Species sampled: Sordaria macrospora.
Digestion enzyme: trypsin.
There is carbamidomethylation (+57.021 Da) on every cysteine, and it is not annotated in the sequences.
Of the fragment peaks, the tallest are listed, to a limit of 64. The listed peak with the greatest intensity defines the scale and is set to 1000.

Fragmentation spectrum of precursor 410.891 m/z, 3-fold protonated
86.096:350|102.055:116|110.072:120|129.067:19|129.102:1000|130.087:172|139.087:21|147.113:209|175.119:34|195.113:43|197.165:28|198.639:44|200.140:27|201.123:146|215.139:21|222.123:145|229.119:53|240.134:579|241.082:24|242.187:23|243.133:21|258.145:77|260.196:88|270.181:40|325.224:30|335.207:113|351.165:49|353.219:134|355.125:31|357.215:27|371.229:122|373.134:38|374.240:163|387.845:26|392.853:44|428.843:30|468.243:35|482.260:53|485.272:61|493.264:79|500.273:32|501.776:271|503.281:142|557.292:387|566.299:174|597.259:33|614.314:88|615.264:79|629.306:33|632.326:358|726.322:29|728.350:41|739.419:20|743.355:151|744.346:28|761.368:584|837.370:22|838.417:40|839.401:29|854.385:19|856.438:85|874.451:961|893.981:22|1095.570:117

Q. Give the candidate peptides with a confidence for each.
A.
1) VEKLEEENLK (99%)

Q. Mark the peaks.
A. 86.096 (immonium L/I), 102.055 (immonium E), 129.102 (y1-H2O), 130.087 (y1-NH3), 147.113 (y1), 201.123 (a2), 215.139 (internal LE-CO), 229.119 (b2), 240.134 (internal EK-H2O), 242.187 (y2-H2O), 243.133 (internal LE), 258.145 (internal EK), 260.196 (y2), 353.219 (internal EKL-H2O), 355.125 (internal EEN-H2O), 357.215 (b3), 371.229 (internal EKL), 373.134 (internal EEN), 374.240 (y3), 485.272 (y4-H2O), 493.264 (y8-NH3^2), 500.273 (internal EKLE), 501.776 (y8^2), 503.281 (y4), 557.292 (y9-H2O^2), 566.299 (y9^2), 614.314 (y5-H2O), 632.326 (y5), 743.355 (y6-H2O), 744.346 (y6-NH3), 761.368 (y6), 856.438 (y7-H2O), 874.451 (y7)

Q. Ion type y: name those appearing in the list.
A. y1, y2, y3, y4, y5, y6, y7, y8 and y9.

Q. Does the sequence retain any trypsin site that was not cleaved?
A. Total missed: 1 (after K3).

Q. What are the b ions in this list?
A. b2 and b3.

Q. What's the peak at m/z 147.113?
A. That peak, m/z 147.113, is y1: the last residue (K), charge 1+.